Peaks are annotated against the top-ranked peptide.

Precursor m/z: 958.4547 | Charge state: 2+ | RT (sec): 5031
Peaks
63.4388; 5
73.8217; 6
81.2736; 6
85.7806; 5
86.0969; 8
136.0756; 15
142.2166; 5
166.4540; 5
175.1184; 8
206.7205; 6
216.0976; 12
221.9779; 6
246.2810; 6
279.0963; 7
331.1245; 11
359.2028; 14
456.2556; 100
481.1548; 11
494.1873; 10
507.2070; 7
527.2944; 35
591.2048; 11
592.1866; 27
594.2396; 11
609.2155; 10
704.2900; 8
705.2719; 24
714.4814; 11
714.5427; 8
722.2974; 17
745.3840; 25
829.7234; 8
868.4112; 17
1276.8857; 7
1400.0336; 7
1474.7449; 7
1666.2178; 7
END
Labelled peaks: y1 175.1184 | y3 359.2028 | y4 456.2556 | y5 527.2944 | y8 868.4112 | b2 216.0976 | b3 331.1245 | b4 494.1873 | b5 609.2155 | b6 722.2974 | b5-H2O 591.2048 | b5-NH3 592.1866 | b6-H2O 704.2900 | b6-NH3 705.2719 | internal-DY 279.0963 | internal-SDYD 481.1548 | internal-DYDL 507.2070 | imm L/I 86.0969 | imm Y 136.0756
Top candidate: QSDYDLIVNPEDAPPSR
Confidence: very strong
Also possible: none in contention
Molecular formula: C82H126N22O31; Calculated mass: 1914.8959 Da; Error: -0.6 ppm; Share of listed intensity explained: 72%; Bond coverage: 10 of 16; Protein match: Glyoxylate reductase (CNAG_01777, J9VZB1); Location: 20-36; Species: Cryptococcus neoformans; Measured neutral mass: 1914.895 Da

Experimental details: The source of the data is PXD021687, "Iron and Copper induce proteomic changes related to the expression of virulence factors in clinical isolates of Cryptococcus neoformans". The sample was sourced from Cryptococcus neoformans VNI. Cells were broken by bead beating in lysis buffer and the cytoplasmic extract was cleaned on a concentrator gel. Proteins were reduced, alkylated and digested in-gel with trypsin. Label-free nanoLC-MS/MS was run on an EASY-nLC1000 with a Q Exactive HF. Experimental condition: strain: clinical isolate 2807 (VNI); material: cytoplasmic protein extract of yeast cells; medium: minimal medium. Proteolytic enzyme: trypsin. Instrument used: Q Exactive HF.